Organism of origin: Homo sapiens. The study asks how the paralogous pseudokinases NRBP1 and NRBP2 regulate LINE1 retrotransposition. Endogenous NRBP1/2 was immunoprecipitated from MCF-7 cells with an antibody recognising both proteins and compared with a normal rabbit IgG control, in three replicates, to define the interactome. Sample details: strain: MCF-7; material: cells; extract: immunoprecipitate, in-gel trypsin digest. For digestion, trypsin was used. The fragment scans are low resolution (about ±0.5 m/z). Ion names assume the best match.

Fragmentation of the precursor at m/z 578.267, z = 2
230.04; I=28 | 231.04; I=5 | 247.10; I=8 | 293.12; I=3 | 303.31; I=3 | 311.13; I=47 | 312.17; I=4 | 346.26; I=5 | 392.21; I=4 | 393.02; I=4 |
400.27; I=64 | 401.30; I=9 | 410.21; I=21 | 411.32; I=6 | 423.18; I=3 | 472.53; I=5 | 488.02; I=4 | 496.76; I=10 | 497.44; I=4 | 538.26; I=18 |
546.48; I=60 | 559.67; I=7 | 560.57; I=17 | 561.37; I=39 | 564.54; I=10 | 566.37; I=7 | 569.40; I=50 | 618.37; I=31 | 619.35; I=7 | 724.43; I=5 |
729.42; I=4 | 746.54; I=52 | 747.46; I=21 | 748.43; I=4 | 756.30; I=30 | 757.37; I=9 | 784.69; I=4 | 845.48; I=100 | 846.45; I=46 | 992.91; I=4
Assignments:
293.12,b2-18
303.31,y3
311.13,b2
392.21,b3-18
400.27,y4
401.30,y4 isotope
410.21,b3
411.32,b3 isotope
423.18,y7^2
496.76,y8^2
538.26,b4
569.40,p-18^2
618.37,y5
619.35,y5 isotope
729.42,y6-17
746.54,y6
747.46,y6 isotope
756.30,b5
757.37,b5 isotope
845.48,y7
846.45,y7 isotope
Matches: {"YM[+15.9949]VQW[+31.9898]PGAR": "high"}
PTMs: oxidation on M2 and dioxidation on W5; Molecular formula: C51H74N14O15S; Calculated monoisotopic mass: 1154.5179 Da; Bond coverage: 6 of 8; Protein: Constitutive coactivator of PPAR-gamma-like protein 1 (FAM120A, Q9NZB2); Position in protein: 721-729; Organism: Homo sapiens; Precursor neutral mass: 1154.519 Da